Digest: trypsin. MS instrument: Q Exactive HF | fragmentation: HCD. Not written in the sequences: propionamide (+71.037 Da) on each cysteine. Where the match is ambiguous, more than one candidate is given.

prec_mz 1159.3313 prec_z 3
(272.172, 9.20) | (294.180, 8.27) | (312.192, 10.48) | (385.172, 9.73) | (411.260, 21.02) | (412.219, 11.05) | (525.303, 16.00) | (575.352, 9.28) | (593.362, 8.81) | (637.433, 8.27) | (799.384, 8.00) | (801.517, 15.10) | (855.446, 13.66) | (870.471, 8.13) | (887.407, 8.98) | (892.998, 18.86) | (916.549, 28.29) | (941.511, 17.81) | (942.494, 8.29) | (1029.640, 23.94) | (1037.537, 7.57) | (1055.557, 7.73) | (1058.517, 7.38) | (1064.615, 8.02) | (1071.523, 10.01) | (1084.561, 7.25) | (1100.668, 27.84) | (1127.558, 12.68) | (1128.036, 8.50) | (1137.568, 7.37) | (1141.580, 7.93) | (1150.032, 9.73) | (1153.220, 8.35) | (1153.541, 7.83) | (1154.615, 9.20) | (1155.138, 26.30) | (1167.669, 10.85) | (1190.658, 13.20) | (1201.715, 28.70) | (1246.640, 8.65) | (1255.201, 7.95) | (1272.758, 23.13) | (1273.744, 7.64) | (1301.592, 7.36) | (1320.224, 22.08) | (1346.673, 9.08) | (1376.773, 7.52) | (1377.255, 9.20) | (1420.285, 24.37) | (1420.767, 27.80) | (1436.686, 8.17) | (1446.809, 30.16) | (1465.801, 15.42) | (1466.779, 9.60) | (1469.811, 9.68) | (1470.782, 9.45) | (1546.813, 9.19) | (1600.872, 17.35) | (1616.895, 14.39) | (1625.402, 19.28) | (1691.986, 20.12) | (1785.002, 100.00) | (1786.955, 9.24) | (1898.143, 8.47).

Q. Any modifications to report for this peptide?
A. No, nothing to report.

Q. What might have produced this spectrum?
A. LIPTLVSIMQAPADKIPAGLCATAIDILTTVVR - 0.99

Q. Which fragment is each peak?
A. 575.35 -> y5; 801.52 -> y7; 916.55 -> y8; 1029.64 -> y9; 1100.67 -> y10; 1201.72 -> y11; 1272.76 -> y12; 1446.81 -> y13; 1616.90 -> y15; 1785.00 -> y17; 893.00 -> y17++; 1155.14 -> y22++; 1190.66 -> y23++; 1320.22 -> y25++; 1376.77 -> y26++; 1420.29 -> y27++; 1469.81 -> y28++; 1625.40 -> y31++; 637.43 -> b6; 1167.67 -> b11; 1691.99 -> b16; 294.18 -> int IPT-H2O; 312.19 -> int IPT; 411.26 -> int PTLV; 412.22 -> int PADK; 525.30 -> int PADKI

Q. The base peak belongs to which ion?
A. That's y17 at m/z 1785.002, in other words the last 17 residues (PAGLCATAIDILTTVVR), charge 1+.

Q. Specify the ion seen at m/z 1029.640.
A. Ion y9 is the peak at m/z 1029.640: the last 9 residues (IDILTTVVR), charge 1+.

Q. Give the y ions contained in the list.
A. y5, y7, y8, y9, y10, y11, y12, y13, y15, y17, y22, y23, y25, y26, y27, y28 and y31.

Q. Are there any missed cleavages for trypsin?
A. 1 left uncut: after K15.